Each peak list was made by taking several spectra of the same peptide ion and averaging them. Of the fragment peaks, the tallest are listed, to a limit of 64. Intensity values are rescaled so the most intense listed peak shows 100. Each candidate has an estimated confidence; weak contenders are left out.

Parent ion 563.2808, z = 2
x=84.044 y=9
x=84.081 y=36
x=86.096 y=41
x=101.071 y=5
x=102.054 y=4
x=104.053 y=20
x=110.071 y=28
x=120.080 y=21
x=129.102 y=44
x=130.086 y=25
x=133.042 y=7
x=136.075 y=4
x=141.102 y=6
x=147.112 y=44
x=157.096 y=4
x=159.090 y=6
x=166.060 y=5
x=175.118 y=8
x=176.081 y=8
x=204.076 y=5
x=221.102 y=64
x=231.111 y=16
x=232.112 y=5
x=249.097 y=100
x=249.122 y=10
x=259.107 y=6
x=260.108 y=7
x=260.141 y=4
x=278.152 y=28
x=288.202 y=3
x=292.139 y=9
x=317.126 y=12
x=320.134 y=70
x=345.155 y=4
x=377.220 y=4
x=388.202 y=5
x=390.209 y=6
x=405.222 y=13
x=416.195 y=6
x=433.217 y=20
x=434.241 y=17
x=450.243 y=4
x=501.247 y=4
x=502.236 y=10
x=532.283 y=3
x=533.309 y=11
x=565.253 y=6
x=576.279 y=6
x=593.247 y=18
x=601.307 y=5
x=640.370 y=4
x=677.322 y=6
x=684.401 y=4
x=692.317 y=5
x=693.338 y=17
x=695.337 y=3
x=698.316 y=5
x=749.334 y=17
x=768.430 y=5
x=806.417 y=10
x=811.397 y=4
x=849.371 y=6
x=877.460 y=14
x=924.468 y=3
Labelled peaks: 147.112 [y1] | 278.152 [y2] | 377.220 [y3] | 434.241 [y4] | 533.309 [y5] | 693.338 [y6] | 806.417 [y7] | 877.460 [y8] | 249.097 [b2] | 320.134 [b3] | 433.217 [b4] | 593.247 [b5] | 692.317 [b6] | 749.334 [b7] | 129.102 [y1-H2O] | 130.086 [y1-NH3] | 260.141 [y2-H2O] | 84.044 [a1] | 221.102 [a2] | 292.139 [a3] | 405.222 [a4] | 565.253 [a5] | 157.096 [internal VG] | 231.111 [internal VM] | 232.112 [internal C(+57.02)V-CO] | 260.108 [internal C(+57.02)V] | 317.126 [internal C(+57.02)VG] | 345.155 [internal ALC(+57.02)] | 416.195 [internal C(+57.02)VGV] | 84.081 [immonium K-NH3] | 86.096 [immonium L/I] | 104.053 [immonium M] | 110.071 [immonium H] | 133.042 [immonium C(cam)]
Potential peptides:
  E(-18.01)HALC(+57.02)VGVMK, probability 99%
Modified residues: cyclisation to pyroglutamate on E1 and carbamidomethylation on C5
Matched intensity: 81%
Protein: Malignant T-cell-amplified sequence 2 (Mcts2, Q9CQ21)
Protein positions: 140-149

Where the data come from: This one is from Mus musculus. Precursor fragmentation: HCD.